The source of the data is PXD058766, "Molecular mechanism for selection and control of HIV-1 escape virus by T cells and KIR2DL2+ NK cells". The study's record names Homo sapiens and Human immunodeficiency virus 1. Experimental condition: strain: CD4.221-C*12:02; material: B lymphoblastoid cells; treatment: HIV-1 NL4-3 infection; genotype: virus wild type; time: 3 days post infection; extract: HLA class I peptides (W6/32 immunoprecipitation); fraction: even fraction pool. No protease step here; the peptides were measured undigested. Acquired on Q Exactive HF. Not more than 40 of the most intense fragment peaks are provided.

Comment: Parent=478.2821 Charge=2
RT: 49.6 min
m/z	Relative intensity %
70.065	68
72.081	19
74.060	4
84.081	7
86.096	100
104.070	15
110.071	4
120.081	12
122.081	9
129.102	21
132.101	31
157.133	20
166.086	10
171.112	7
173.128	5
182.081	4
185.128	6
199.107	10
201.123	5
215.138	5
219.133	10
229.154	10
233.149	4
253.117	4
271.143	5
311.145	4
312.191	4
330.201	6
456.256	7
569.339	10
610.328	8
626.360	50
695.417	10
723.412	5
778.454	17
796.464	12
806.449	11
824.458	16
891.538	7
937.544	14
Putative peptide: IARDLGPTL 0.99
Modified residues: none
Elemental formula: C42H74N12O13
Calculated mass: 954.5498 Da
From protein: Lysosomal acid glucosylceramidase (GBA1, P04062)
Protein positions: 299-307
Species: Homo sapiens
Matched peaks:
86.096 → immonium L/I
70.065 → immonium P
626.360 → b6
132.101 → y1
157.133 → a2
824.458 → b8
796.464 → a8
806.449 → b8-H2O
695.417 → a7
199.107 → int(PT)
569.339 → b5
171.112 → int(LG)
456.256 → b4
185.128 → b2
330.201 → y3
723.412 → b7
215.138 → y2-H2O
312.191 → y3-H2O
233.149 → y2
74.060 → immonium T